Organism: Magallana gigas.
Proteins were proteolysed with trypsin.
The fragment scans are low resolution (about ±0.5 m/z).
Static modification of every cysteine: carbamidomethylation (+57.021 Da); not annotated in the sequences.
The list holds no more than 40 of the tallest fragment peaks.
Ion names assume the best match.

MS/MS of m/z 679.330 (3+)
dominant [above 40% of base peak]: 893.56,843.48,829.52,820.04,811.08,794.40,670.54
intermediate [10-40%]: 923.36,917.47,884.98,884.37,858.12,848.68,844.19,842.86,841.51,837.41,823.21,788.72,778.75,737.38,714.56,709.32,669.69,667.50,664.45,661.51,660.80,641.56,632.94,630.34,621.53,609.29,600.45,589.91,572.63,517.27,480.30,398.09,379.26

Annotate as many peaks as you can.
y3 +GFR 379.26, y4 +T 480.30, y5 +E 609.29, y7 +GA 737.38, y8 +G 794.40, y9 +E 923.36, y11 2+ +YL 600.45, y12 2+ +Q 664.45, y15 2+ +PTL 820.04, y16 2+ +F 893.56, b3 +SYF 398.09, b6 +PTL 709.32, b7 +Q 837.41, b13 2+ 714.56, b14 2+ +E 778.75, b15 2+ +T 829.52, b16 2+ +G 858.12, b11-H2O 2+ 641.56

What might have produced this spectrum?
SYFPTLQYLEGGAETGFR
Estimated confidence: 0.99

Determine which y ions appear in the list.
y3, y4, y5, y7, y8, y9, y11, y12, y15 and y16.

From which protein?
Actin-modulator (A0A8W8LQ59), residues 140 to 157 (not unique: other genes encoding it, 1).

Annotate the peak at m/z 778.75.
The ion b14 2+ gives the peak at m/z 778.75; it corresponds to the first 14 residues (SYFPTLQYLEGGAE), charge 2+.

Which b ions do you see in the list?
b3, b6, b7, b13, b14, b15 and b16.